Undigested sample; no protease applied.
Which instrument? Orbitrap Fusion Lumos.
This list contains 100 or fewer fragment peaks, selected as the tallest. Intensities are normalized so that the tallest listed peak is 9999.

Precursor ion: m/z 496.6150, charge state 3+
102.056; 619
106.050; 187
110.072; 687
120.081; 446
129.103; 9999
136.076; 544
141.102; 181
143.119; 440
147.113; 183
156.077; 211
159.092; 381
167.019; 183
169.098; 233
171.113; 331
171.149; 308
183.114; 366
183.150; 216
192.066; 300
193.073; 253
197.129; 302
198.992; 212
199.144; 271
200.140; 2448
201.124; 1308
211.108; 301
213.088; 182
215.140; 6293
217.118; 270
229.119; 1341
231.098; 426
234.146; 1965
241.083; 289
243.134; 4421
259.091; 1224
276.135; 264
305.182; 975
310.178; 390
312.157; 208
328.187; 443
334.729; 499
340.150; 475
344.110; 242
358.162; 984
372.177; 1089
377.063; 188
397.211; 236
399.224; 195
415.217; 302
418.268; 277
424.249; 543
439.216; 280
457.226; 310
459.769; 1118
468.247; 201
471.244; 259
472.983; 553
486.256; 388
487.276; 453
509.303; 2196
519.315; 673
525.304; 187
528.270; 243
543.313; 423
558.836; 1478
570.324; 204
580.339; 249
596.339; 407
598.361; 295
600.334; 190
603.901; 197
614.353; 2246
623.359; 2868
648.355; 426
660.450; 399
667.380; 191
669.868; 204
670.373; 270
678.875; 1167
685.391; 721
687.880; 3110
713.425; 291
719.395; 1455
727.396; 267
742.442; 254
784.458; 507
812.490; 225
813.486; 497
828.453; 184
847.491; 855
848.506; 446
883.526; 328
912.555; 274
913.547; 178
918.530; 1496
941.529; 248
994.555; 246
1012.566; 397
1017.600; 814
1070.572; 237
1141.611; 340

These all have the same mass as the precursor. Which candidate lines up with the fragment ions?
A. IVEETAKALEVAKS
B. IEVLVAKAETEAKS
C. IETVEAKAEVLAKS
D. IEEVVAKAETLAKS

Answer: D

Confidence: 99%
Ion assignments:
a2	215.140
b2	243.134
y13 2+	687.880
y12 2+	623.359
int(AK)	200.140
y12-H2O 2+	614.353
y10 2+	509.303
y2	234.146
y9	918.530
y11 2+	558.836
y7	719.395
int(EV)	229.119
y4-NH3 2+	201.124
int(EE)	259.091
y13-H2O 2+	678.875
y9 2+	459.769
b3	372.177
int(EEV)	358.162
y3	305.182
y8	847.491
y10	1017.600
y5	519.315
immonium E	102.056
y8 2+	424.249
int(EEV-H2O)	340.150
int(EVV)	328.187
int(VA-CO)	143.119
y6	648.355
int(ET)	231.098
int(EVV-H2O)	310.178
int(VA)	171.113
int(VV-CO)	171.149
int(AETL)	415.217
int(EV-H2O)	211.108
int(EE-H2O)	241.083
y4	418.268
int(VV)	199.144
y2-NH3	217.118
b4	471.244
b10	1070.572
int(EVVA)	399.224
y1	106.050
int(ET-H2O)	213.088